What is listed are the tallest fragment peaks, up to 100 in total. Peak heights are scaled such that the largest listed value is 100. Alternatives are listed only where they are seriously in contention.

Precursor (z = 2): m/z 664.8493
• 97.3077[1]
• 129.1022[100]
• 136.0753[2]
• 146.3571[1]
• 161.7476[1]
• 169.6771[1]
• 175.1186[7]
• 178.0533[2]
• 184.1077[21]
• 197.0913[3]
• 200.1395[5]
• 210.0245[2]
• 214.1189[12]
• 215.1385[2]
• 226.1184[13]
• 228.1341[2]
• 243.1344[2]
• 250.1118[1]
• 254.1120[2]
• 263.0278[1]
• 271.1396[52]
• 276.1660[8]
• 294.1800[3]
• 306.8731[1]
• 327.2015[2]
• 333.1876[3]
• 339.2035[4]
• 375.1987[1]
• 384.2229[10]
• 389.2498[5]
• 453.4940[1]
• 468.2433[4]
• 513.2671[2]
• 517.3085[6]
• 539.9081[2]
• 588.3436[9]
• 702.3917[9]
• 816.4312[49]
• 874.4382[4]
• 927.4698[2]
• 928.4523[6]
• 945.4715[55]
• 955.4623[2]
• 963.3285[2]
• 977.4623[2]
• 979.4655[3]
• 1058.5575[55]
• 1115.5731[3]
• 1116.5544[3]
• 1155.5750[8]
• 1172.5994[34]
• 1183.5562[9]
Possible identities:
  [Carbamidomethyl]-VNLENNAQITR 0.80
Precursor neutral mass: 1327.684 Da
Interpreted peaks:
- y1+, 175.1186
- y2+, 276.1660
- y3+, 389.2498
- y4+, 517.3085
- y5+, 588.3436
- y6+, 702.3917
- y7+, 816.4312
- y8+, 945.4715
- y9+, 1058.5575
- y10+, 1172.5994
- b2+, 271.1396
- b3+, 384.2229
- b4+, 513.2671
- y8-H2O+, 927.4698
- y8-NH3+, 928.4523
- y10-NH3+, 1155.5750
- b2-NH3+, 254.1120
- a1+, 129.1022
- internal NL-CO, 200.1395
- internal IT, 215.1385
- internal NL, 228.1341
- internal LE, 243.1344

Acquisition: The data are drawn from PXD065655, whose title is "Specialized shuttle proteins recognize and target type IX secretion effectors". The sample was obtained from Flavobacterium johnsoniae. Experimental condition: strain: CJ1827 (streptomycin-resistant derivative of ATCC 17061); material: cell lysate; medium: Casitone Yeast Extract (CYE); extract: anti-GFP co-immunoprecipitation after DSSO cross-linking. Enzyme used for proteolysis: trypsin. Measurements were performed with Q Exactive Plus as the instrument. Charge deconvolution was applied to those fragments whose charge was readable.